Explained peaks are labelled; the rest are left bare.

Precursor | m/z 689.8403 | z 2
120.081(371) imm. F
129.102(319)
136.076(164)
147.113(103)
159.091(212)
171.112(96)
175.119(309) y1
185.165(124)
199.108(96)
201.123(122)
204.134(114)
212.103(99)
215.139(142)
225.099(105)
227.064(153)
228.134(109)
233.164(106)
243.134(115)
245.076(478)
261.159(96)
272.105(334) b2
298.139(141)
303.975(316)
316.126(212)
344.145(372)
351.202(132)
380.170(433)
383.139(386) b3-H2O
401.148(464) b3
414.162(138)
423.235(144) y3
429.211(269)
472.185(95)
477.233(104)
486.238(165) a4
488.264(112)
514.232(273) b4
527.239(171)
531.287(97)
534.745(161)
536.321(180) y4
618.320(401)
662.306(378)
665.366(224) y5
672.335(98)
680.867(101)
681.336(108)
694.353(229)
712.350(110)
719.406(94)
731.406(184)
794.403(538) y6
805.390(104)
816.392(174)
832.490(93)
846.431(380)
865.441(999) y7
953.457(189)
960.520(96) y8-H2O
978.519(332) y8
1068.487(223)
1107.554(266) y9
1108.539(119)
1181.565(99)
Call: C(+39.99)KEIAEELFTR, moderate
Measured neutral mass: 1377.666 Da

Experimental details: Organism of origin: Homo sapiens. The protein sample was treated with trypsin for digestion. Spectra were acquired by HCD fragmentation; the instrument was Q Exactive HF.